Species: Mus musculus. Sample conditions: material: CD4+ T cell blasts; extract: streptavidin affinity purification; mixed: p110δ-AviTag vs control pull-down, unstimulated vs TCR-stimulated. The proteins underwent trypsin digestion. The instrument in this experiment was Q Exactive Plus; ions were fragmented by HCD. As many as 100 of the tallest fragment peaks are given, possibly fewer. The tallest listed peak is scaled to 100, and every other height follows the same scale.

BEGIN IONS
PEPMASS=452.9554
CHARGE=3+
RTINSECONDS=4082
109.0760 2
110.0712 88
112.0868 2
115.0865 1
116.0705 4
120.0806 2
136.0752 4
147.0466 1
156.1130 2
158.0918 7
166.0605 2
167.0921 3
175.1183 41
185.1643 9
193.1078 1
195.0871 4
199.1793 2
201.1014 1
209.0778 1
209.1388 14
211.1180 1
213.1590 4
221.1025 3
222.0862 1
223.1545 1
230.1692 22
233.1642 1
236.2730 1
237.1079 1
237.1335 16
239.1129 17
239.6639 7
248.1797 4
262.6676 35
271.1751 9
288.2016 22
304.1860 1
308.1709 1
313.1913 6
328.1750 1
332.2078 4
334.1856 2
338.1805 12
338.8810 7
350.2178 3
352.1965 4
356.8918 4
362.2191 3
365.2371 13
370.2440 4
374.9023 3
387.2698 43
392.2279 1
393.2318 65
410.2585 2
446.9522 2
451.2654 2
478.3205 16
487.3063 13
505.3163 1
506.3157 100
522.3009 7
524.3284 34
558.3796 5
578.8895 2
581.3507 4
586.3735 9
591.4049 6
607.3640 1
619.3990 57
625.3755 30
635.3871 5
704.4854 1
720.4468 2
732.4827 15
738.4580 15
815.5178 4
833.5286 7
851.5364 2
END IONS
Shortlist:
1) [TMT6plex]-YIILTHVIR [confident, 99%]
PTMs: a TMT 6/10/11-plex tag on the N-terminus; Elemental formula: C62[13C]4H110N15[15N]O14; Matched intensity: 87%; Protein's organism: Mus musculus; Neutral mass: 1355.844 Da
Explained peaks:
| m/z | ion |
|---|---|
| 506.3157 | b2 |
| 110.0712 | Imm-H |
| 393.2318 | b1 |
| 619.3990 | b3 |
| 387.2698 | y3 |
| 175.1183 | y1 |
| 262.6676 | y4^2 |
| 524.3284 | y4 |
| 625.3755 | y5 |
| 288.2016 | y2 |
| 230.1692 | whole tag |
| 239.1129 | internal TH |
| 237.1335 | internal HV |
| 478.3205 | a2 |
| 738.4580 | y6 |
| 732.4827 | b4 |
| 209.1388 | internal HV-CO |
| 365.2371 | a1 |
| 338.1805 | internal THV |
| 271.1751 | y2-NH3 |
| 185.1643 | internal VI-CO |
| 158.0918 | y1-NH3 |
| 833.5286 | b5 |
| 591.4049 | a3 |
| 313.1913 | y5^2 |
| 352.1965 | internal LTH |
| 370.2440 | y3-NH3 |
| 213.1590 | internal VI |
| 136.0752 | Imm-Y |
| 815.5178 | b5-H2O |
| 350.2178 | internal HVI |
| 221.1025 | internal TH-H2O |
| 451.2654 | internal LTHV |
| 334.1856 | internal LTH-H2O |
| 112.0868 | Imm-R-NH3 |
| 851.5364 | y7 |
| 720.4468 | y6-H2O |
| 446.9522 | p-H2O^3 |
| 607.3640 | y5-H2O |
| 304.1860 | y5-H2O^2 |
| 211.1180 | internal TH-CO |
| 704.4854 | a4 |